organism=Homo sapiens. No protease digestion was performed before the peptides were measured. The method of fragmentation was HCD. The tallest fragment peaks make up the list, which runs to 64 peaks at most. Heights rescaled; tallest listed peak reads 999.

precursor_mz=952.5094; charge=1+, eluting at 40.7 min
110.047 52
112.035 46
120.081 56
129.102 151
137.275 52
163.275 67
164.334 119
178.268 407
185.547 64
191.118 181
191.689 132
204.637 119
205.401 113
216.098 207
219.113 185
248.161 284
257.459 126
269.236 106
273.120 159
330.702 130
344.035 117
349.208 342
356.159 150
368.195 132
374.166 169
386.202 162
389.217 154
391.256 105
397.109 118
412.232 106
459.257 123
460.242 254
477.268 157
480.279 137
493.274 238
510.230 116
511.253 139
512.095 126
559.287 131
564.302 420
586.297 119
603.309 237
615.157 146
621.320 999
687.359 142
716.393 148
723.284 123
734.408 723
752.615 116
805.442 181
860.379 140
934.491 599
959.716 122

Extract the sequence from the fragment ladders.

The 1+ precursor at m/z 952.5094 corresponds to a neutral mass of 951.502 Da.

Series: y; read from: C-terminus; start: water plus a proton (19.018):
y2 248.161: +229.143 = a gap consistent with K + T
y3 349.208: +101.047 = T
y4 477.268: +128.060 = Q
y5 564.302: +87.034 = S
y6 621.320: +57.018 = G
y7 734.408: +113.088 = L/I
y8 805.442: +71.034 = A
Delta (MH+ - last y): 147.07 = F

b ladder, read from the N-terminal end, beginning with a proton (1.007):
b2 219.113: +218.106 = a gap consistent with A + F
b4 389.217: +170.104 = a gap consistent with A + V, or G + L/I

Together the steps give FALGSQT<229.143>, with each open stretch written as its mass. Leu and Ile weigh the same, so both are written L.

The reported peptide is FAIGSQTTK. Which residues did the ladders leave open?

The gap of 229.143 is TK, calculated 229.143.
Its calculated mass is 951.503 Da, and the precursor gives 951.502.

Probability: 99%
Annotated peaks:
120.081 Imm-F
129.102 y_1-H2O
191.118 a_2
216.098 SQ internal
219.113 b_2
248.161 y_2
273.120 GSQ internal
349.208 y_3
374.166 GSQT internal
386.202 IGSQ internal
389.217 b_4
459.257 y_4-H2O
460.242 y_4-NH3
477.268 y_4
564.302 y_5
586.297 b_6-H2O
603.309 y_6-H2O
621.320 y_6
716.393 y_7-H2O
734.408 y_7
805.442 y_8